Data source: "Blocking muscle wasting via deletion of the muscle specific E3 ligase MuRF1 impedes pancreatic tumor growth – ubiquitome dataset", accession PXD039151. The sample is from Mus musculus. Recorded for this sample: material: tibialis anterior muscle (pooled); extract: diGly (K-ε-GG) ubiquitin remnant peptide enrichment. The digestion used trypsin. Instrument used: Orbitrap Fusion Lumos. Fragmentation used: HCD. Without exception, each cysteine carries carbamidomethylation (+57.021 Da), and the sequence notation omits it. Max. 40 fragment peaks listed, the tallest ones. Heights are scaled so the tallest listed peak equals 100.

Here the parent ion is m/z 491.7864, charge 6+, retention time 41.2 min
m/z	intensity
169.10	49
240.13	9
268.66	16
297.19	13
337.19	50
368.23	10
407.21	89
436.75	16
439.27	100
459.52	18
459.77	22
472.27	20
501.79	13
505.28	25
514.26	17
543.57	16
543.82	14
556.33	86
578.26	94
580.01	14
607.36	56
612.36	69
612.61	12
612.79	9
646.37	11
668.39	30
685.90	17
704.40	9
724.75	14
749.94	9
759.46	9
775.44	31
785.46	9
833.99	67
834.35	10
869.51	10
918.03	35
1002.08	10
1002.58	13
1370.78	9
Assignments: y(6) = 646.37 | y(7) = 759.46 | y(12) = 1370.78 | y(12)++ = 685.90 | y(13)++ = 749.94 | y(14)++ = 785.46 | y(15)++ = 833.99 | y(15)+++ = 556.33 | y(16)++ = 869.51 | y(16)+++ = 580.01 | y(17)++ = 918.03 | y(17)+++ = 612.36 | y(19)++ = 1002.08 | y(19)+++ = 668.39 | b(3) = 297.19 | b(4) = 368.23 | b(5) = 439.27 | b(6)++ = 268.66 | b(7) = 607.36 | b(8) = 704.40 | b(9) = 775.44 | b(10)++ = 436.75 | b(11)++ = 472.27 | internal-PA = 169.10 | internal-PAA = 240.13 | internal-APAP = 337.19 | internal-PAPAPA = 505.28 | y(19)++ 13C = 1002.58
What it could be:
1. KPAAAPAPAPAPAPAPAKPKEEKIDLSAIK: near certain, 99%
Elemental formula: C135H225N35O38
Calculated mass: 2944.6750 Da
Matched intensity: 71%
Bond coverage: 17 of 29
From protein: Myosin light chain 1/3, skeletal muscle isoform (Myl1, P05977)